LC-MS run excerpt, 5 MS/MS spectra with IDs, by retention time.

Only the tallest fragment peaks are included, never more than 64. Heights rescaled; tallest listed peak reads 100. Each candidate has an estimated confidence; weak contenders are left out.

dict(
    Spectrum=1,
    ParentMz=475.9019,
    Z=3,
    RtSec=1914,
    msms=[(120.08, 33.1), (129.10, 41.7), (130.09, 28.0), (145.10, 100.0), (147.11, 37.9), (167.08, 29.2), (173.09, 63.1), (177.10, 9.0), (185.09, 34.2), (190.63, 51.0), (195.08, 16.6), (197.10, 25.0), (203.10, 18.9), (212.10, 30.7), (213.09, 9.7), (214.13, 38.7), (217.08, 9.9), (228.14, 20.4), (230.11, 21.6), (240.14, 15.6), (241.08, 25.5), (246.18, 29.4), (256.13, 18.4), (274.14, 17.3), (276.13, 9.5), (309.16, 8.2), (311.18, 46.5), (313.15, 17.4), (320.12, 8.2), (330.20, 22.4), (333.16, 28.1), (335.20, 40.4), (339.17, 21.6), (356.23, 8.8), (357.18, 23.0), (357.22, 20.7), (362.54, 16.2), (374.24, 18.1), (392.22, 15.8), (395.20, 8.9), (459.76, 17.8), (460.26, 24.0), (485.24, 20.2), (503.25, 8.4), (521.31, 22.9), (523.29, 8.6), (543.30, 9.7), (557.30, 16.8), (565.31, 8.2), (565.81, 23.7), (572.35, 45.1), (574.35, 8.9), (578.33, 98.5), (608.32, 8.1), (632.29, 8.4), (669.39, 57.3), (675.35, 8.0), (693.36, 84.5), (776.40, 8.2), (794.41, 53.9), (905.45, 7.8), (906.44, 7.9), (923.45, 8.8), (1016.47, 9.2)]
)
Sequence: TATTQETDGFQVK
Assignment confidence: 99%
Theoretical neutral mass: 1424.6783 Da
Fragment matches: 147.11 -> y(1), 246.18 -> y(2), 374.24 -> y(3), 521.31 -> y(4), 578.33 -> y(5), 693.36 -> y(6), 794.41 -> y(7), 923.45 -> y(8), 173.09 -> b(2), 274.14 -> b(3), 503.25 -> b(5), 632.29 -> b(6), 129.10 -> y(1)-H2O, 130.09 -> y(1)-NH3, 356.23 -> y(3)-H2O, 357.22 -> y(3)-NH3, 675.35 -> y(6)-H2O, 776.40 -> y(7)-H2O, 905.45 -> y(8)-H2O, 256.13 -> b(3)-H2O, 357.18 -> b(4)-H2O, 485.24 -> b(5)-H2O, 145.10 -> a(2), 185.09 -> internal-TT-H2O, 203.10 -> internal-TT, 212.10 -> internal-TQ-H2O, 217.08 -> internal-TD, 228.14 -> internal-QV, 230.11 -> internal-TQ, 276.13 -> internal-FQ, 320.12 -> internal-DGF, 333.16 -> internal-GFQ, 120.08 -> imm. F, 906.44 -> y(8)-H2O isotope

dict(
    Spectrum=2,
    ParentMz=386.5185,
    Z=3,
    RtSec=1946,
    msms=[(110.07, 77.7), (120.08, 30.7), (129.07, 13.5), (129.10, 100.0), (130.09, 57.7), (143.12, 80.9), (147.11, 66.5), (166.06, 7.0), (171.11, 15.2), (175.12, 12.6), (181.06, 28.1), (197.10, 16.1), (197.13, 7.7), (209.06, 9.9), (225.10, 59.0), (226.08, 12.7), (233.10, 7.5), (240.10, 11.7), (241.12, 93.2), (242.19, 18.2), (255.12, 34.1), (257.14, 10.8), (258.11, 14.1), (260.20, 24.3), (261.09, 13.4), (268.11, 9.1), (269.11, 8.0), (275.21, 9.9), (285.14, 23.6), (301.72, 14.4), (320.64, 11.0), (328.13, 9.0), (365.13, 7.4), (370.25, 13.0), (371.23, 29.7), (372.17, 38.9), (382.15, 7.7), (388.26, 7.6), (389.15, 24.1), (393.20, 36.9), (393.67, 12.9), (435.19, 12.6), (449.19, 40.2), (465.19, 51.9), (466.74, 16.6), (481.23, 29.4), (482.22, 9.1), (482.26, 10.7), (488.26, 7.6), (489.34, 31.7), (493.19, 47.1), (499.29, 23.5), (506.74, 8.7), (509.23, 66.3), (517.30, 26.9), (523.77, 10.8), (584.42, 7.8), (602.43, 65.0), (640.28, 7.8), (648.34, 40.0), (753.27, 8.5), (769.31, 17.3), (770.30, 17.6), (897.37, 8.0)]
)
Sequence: [-17.0265]-QNFHMEQLK
Assignment confidence: 99%
Theoretical neutral mass: 1156.5335 Da
Fragment matches: 147.11 -> y(1), 260.20 -> y(2), 388.26 -> y(3), 517.30 -> y(4), 648.34 -> y(5), 393.20 -> y(6) 2+, 466.74 -> y(7) 2+, 226.08 -> b(2), 129.10 -> y(1)-H2O, 130.09 -> y(1)-NH3, 242.19 -> y(2)-H2O, 370.25 -> y(3)-H2O, 371.23 -> y(3)-NH3, 499.29 -> y(4)-H2O, 209.06 -> b(2)-NH3, 493.19 -> b(4)-NH3, 753.27 -> b(6)-NH3, 389.15 -> internal-MEQ, 110.07 -> imm. H, 120.08 -> imm. F

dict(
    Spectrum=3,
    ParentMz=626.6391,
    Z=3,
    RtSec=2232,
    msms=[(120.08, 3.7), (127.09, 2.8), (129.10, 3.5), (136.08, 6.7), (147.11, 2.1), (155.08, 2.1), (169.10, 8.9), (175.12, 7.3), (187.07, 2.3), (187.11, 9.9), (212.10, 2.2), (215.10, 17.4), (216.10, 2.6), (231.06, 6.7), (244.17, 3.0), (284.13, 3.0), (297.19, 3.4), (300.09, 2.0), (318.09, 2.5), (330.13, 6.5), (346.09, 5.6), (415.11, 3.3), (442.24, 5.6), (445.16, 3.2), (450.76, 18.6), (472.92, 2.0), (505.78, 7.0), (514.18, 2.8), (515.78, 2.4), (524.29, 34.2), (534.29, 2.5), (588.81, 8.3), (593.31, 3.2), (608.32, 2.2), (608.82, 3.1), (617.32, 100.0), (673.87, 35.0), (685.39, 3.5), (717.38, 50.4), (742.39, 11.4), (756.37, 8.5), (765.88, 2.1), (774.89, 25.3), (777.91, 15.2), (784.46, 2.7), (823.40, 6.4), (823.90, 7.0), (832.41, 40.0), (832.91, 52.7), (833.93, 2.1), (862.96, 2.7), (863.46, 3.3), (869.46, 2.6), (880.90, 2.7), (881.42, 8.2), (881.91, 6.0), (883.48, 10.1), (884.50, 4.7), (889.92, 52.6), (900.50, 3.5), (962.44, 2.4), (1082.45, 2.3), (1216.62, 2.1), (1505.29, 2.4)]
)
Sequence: VDDDSLGEFPVTNSRAR
Assignment confidence: 99%
Theoretical neutral mass: 1876.8915 Da
Fragment matches: 175.12 -> y(1), 900.50 -> y(8), 450.76 -> y(8) 2+, 524.29 -> y(9) 2+, 588.81 -> y(10) 2+, 617.32 -> y(11) 2+, 673.87 -> y(12) 2+, 717.38 -> y(13) 2+, 774.89 -> y(14) 2+, 832.41 -> y(15) 2+, 889.92 -> y(16) 2+, 215.10 -> b(2), 330.13 -> b(3), 445.16 -> b(4), 883.48 -> y(8)-NH3, 442.24 -> y(8)-NH3 2+, 515.78 -> y(9)-NH3 2+, 1216.62 -> y(11)-NH3, 608.32 -> y(11)-H2O 2+, 608.82 -> y(11)-NH3 2+, 765.88 -> y(14)-H2O 2+, 823.40 -> y(15)-H2O 2+, 823.90 -> y(15)-NH3 2+, 514.18 -> b(5)-H2O, 187.11 -> a(2), 187.07 -> internal-GE, 231.06 -> internal-DD, 300.09 -> internal-DDS-H2O, 318.09 -> internal-DDS, 346.09 -> internal-DDD, 120.08 -> imm. F, 832.91 -> y(15) 2+ isotope

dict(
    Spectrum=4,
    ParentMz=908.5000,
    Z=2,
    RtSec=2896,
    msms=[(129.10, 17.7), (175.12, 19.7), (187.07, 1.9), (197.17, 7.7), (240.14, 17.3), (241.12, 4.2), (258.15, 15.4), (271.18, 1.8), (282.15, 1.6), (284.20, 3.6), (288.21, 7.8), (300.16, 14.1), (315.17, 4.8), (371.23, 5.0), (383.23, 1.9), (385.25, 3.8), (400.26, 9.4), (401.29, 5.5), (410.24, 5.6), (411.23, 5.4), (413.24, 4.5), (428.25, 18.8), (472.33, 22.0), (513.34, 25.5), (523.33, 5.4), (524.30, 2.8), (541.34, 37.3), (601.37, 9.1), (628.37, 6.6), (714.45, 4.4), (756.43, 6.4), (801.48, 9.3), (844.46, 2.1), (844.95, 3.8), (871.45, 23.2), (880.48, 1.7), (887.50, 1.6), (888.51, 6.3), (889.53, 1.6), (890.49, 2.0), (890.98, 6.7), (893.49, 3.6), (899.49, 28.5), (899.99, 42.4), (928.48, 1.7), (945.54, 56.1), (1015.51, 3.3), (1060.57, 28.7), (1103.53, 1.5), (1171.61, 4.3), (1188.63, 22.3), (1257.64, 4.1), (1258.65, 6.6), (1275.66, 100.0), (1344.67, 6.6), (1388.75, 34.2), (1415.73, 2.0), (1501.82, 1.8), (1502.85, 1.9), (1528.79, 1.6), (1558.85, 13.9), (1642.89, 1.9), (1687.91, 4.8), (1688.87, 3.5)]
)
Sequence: KEGLISQDGSSLEALLR
Assignment confidence: 99%
Theoretical neutral mass: 1814.9738 Da
Fragment matches: 175.12 -> y(1), 288.21 -> y(2), 401.29 -> y(3), 472.33 -> y(4), 601.37 -> y(5), 714.45 -> y(6), 801.48 -> y(7), 888.51 -> y(8), 945.54 -> y(9), 1060.57 -> y(10), 1188.63 -> y(11), 1275.66 -> y(12), 1388.75 -> y(13), 1501.82 -> y(14), 1558.85 -> y(15), 1687.91 -> y(16), 844.46 -> y(16) 2+, 258.15 -> b(2), 315.17 -> b(3), 428.25 -> b(4), 541.34 -> b(5), 628.37 -> b(6), 756.43 -> b(7), 871.45 -> b(8), 928.48 -> b(9), 1015.51 -> b(10), 1344.67 -> b(13), 1528.79 -> b(15), 271.18 -> y(2)-NH3, 1171.61 -> y(11)-NH3, 1257.64 -> y(12)-H2O, 1258.65 -> y(12)-NH3, 240.14 -> b(2)-H2O, 241.12 -> b(2)-NH3, 410.24 -> b(4)-H2O, 411.23 -> b(4)-NH3, 523.33 -> b(5)-H2O, 524.30 -> b(5)-NH3, 400.26 -> a(4), 513.34 -> a(5), 899.49 -> precursor-H2O 2+, 899.99 -> precursor-NH3 2+, 187.07 -> internal-EG, 282.15 -> internal-EGL-H2O, 284.20 -> internal-GLI, 300.16 -> internal-EGL, 371.23 -> internal-GLIS, 413.24 -> internal-EGLI, 844.95 -> y(16) 2+ isotope

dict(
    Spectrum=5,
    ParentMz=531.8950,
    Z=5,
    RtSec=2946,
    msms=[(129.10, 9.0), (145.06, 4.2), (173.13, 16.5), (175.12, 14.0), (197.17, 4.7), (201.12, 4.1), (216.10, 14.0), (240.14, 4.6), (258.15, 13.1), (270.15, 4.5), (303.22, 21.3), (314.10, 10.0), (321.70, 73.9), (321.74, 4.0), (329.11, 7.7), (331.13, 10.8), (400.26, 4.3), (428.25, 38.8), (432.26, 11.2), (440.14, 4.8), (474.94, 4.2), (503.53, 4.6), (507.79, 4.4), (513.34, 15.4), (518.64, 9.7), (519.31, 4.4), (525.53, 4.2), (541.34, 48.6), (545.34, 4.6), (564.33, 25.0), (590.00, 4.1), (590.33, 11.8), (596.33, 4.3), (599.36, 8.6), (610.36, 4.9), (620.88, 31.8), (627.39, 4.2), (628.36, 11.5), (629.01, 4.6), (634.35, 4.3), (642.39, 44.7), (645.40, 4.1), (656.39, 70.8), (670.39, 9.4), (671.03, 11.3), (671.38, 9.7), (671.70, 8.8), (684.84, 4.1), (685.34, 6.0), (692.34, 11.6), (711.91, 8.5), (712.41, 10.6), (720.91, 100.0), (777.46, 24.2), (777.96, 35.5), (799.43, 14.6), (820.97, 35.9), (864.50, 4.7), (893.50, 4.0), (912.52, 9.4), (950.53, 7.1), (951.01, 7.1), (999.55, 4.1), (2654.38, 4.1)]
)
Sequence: KEGLISQDGSSLEALLRTDPLEKR
Assignment confidence: 99%
Theoretical neutral mass: 2654.4239 Da
Fragment matches: 175.12 -> y(1), 303.22 -> y(2), 432.26 -> y(3), 545.34 -> y(4), 642.39 -> y(5), 321.70 -> y(5) 2+, 507.79 -> y(8) 2+, 564.33 -> y(9) 2+, 620.88 -> y(10) 2+, 656.39 -> y(11) 2+, 720.91 -> y(12) 2+, 777.46 -> y(13) 2+, 518.64 -> y(13) 3+, 820.97 -> y(14) 2+, 864.50 -> y(15) 2+, 258.15 -> b(2), 428.25 -> b(4), 541.34 -> b(5), 628.36 -> b(6), 711.91 -> y(12)-H2O 2+, 240.14 -> b(2)-H2O, 610.36 -> b(6)-H2O, 400.26 -> a(4), 513.34 -> a(5), 145.06 -> internal-GS, 173.13 -> internal-IS-CO, 201.12 -> internal-IS, 216.10 -> internal-SQ, 331.13 -> internal-SQD, 712.41 -> y(12)-H2O 2+ isotope, 777.96 -> y(13) 2+ isotope

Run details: Sampled organism(s): Homo sapiens. Peptides were generated by digestion with trypsin. The peptide ions were fragmented by HCD.